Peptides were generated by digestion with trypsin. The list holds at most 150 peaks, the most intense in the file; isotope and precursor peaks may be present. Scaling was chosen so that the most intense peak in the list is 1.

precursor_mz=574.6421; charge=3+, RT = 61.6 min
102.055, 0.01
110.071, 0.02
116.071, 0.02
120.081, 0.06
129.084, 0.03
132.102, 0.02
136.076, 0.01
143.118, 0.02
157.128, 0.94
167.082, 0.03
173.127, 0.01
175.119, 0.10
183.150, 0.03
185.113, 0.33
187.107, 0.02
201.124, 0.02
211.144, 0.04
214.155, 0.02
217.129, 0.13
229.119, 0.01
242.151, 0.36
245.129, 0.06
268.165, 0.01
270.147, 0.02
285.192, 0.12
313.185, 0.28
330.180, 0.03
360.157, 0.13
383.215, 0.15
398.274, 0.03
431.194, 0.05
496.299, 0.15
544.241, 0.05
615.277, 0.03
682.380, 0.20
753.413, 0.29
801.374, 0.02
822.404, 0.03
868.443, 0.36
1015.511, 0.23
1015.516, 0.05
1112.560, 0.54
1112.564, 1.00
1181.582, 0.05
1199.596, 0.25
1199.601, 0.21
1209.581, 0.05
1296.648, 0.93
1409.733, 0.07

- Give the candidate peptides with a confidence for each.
  AIGAIPSPFDAWLAHR, 0.99

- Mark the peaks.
  1112.56 = y9 | 1296.65 = y11 | 868.44 = y7 | 242.15 = b3 | 753.41 = y6 | 313.19 = b4 | 1199.60 = y10 | 1015.51 = y8 | 682.38 = y5 | 383.22 = y3 | 496.30 = y4 | 360.16 = int(PFD) | 285.19 = a4 | 175.12 = y1 | 1409.73 = y12 | 120.08 = Imm-F | 245.13 = int(PF) | 431.19 = int(PFDA) | 544.24 = int(PSPFD) | 1181.58 = y10-H2O | 211.14 = int(IP) | 183.15 = int(IP-CO) | 615.28 = int(PSPFDA) | 214.16 = a3 | 110.07 = Imm-H

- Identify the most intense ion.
  The signal at m/z 1112.564 corresponds to y9, namely the last 9 residues (PFDAWLAHR), charge 1+.

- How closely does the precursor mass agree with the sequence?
  A theoretical m/z of 574.6423 puts the error at -0.3 ppm.